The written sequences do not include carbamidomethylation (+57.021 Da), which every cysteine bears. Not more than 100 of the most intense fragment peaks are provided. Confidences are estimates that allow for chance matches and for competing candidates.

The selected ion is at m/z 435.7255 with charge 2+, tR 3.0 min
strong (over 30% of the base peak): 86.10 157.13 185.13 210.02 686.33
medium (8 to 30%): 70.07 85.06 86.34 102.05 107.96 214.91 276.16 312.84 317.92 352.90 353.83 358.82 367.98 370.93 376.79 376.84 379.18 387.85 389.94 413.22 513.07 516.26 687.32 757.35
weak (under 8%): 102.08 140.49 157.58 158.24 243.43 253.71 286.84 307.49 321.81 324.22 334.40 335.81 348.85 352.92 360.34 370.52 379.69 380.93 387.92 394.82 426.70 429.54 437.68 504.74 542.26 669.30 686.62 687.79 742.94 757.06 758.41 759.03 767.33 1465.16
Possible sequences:
#1 LAGSEHTR [0.98]
Elemental formula: C35H59N13O13
Theoretical neutral mass: 869.4355 Da
Backbone bonds with an ion: 5 of 7
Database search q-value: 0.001
Species: Haloferax mediterranei
Precursor neutral mass: 869.436 Da
Order not fixed by the main ion series: G3-S4, T7-R8
Ion assignments: y2 = 276.16, y3 = 413.22, y4 = 542.26, y7 = 757.35, y7++ = 379.18, b2 = 185.13, a2 = 157.13, imm L/I = 86.10, imm E = 102.05

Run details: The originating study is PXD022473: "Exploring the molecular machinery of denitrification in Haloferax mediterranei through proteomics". The sample derives from Haloferax mediterranei ATCC 33500. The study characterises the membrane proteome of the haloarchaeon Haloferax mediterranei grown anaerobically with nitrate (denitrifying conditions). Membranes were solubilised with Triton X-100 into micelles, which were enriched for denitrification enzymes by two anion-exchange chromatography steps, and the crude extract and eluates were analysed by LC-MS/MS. Sample details: strain: R-4 (ATCC 33500); material: membrane fraction (detergent micelles); genotype: wild type; treatment: anaerobic with 50 mM nitrate (denitrifying); time: 6 days anaerobic incubation; medium: 20% salt water with 0.5% yeast extract; extract: Triton X-100 solubilised membrane proteins; method: reversed-phase peptide LC, positive ESI QTOF, Auto MS/MS. The protein sample was treated with trypsin for digestion. MS2 fragmentation method: CID.